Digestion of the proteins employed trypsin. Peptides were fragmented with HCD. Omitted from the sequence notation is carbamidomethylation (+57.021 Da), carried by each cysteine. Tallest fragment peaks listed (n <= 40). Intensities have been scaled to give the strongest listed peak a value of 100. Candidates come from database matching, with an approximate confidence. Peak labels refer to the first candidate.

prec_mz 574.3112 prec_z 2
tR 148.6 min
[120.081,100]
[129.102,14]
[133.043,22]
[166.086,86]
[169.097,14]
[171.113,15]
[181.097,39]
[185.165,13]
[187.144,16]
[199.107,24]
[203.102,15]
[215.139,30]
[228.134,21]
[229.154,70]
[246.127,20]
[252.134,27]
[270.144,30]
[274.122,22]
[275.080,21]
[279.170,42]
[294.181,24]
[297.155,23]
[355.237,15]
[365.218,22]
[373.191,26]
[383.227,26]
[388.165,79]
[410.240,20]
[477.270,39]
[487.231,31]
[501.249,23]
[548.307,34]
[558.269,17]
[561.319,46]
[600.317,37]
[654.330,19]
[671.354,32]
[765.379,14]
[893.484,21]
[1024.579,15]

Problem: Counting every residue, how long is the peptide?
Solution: Residue count: 10.

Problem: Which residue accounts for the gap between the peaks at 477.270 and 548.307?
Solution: The distance between the peaks is 71.037, which fits the residue mass of alanine (A), 71.037.

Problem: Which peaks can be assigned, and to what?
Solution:
- 120.081: Imm-F
- 133.043: Imm-C(cam)
- 166.086: y1
- 169.097: internal AP
- 171.113: internal VA
- 181.097: internal PT-18
- 187.144: internal TL-28
- 199.107: internal PT
- 215.139: internal TL
- 228.134: b2
- 246.127: internal CL-28
- 252.134: internal APT-18
- 270.144: internal APT
- 274.122: internal CL
- 275.080: internal NC
- 279.170: y2
- 373.191: internal CLV
- 383.227: internal APTL
- 388.165: b3
- 477.270: y4
- 487.231: internal NCLV
- 501.249: b4
- 548.307: y5
- 600.317: b5
- 654.330: b6-17
- 671.354: b6

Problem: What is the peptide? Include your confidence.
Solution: LNCLVAPTLF
Confidence: confident, 99%
Runners-up: none in contention

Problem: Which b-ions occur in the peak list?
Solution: b2, b3, b4, b5 and b6.

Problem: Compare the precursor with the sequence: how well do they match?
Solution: Expected m/z 574.3126; deviation -2.5 ppm.